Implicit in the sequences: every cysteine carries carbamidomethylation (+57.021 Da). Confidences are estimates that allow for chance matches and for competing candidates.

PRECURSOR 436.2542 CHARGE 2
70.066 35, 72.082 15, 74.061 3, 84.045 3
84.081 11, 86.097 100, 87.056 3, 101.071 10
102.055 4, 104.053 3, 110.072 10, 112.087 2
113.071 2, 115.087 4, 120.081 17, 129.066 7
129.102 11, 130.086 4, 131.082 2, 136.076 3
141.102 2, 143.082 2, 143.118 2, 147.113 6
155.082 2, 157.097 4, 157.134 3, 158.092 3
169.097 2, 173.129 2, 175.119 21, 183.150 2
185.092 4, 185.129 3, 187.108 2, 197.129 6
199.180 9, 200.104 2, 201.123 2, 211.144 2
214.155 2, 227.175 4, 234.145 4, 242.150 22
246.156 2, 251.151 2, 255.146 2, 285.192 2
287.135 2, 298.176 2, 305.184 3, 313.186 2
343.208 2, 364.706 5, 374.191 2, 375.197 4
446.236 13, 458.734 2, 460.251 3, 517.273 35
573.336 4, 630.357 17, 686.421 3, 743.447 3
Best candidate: GALLAAAER
How sure: high, 99%
Modified residues: none; Monoisotopic mass: 870.4923 Da; Matched intensity: 58%; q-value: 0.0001; Protein: Metal transporter (MXAN_3447, Q1D6S9); Protein positions: 299-307; Organism: Myxococcus xanthus; Residues the ladder does not order: G1-A2, A7-E8
Fragment annotation: 86.10 = immonium L/I, 517.27 = y(5), 242.15 = b(3), 175.12 = y(1), 630.36 = y(6), 446.24 = y(4), 101.07 = a(2), 199.18 = internal LL-28, 129.07 = b(2), 375.20 = y(3), 115.09 = internal AA-28, 102.06 = immonium E, 227.18 = internal LL, 157.13 = internal AL-28, 84.05 = immonium E-18, 743.45 = y(7), 185.13 = internal AL, 158.09 = y(1)-17, 112.09 = immonium R-17, 214.16 = a(3), 143.08 = internal AA, 287.14 = y(2)-17

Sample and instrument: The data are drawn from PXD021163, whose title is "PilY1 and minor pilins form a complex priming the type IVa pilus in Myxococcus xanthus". The sample originates from Myxococcus xanthus DK 1622. The sample: strain: DK1622 derivative. The digesting enzyme was trypsin. The data come from Q Exactive.